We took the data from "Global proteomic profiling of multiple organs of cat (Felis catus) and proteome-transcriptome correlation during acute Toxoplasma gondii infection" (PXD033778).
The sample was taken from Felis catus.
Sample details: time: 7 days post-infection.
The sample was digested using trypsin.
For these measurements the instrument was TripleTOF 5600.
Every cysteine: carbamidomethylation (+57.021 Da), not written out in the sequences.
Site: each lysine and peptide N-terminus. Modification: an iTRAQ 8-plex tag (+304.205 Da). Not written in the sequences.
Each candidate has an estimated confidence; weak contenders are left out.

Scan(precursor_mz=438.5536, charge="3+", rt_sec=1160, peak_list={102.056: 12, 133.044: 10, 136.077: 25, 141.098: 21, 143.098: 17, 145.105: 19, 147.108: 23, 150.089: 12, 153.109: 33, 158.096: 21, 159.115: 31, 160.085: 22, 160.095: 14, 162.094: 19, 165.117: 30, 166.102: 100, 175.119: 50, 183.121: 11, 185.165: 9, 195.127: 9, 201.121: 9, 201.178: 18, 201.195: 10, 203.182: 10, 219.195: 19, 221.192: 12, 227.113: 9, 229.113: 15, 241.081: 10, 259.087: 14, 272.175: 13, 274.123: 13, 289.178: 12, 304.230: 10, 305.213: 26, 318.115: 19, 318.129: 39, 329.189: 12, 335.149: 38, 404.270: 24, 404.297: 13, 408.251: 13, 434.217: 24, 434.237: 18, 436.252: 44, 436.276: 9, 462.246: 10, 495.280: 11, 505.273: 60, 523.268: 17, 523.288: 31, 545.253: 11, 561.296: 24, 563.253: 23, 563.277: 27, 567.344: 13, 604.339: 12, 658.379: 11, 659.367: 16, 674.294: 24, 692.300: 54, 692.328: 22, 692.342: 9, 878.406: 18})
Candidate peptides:
1) MSVEEVCR (0.99)
Mods: only the fixed ones
Molecular formula: C46[13C]7H92N15[15N]O18S2
Calculated monoisotopic mass: 1312.6422 Da
Precursor error: -2.5 ppm
Bond coverage: 7 of 7
Observed mass: 1312.639 Da
Residues the ladder does not order: none
Fragment matches: 175.119 y1; 335.149 y2; 434.217 y3; 563.253 y4; 692.300 y5; 878.406 y7; 436.252 b1; 523.288 b2; 158.096 y1-NH3; 545.253 y4-H2O; 674.294 y5-H2O; 505.273 b2-H2O; 604.339 b3-H2O; 408.251 a1; 102.056 E immonium; 133.044 C(cam) immonium; 305.213 whole tag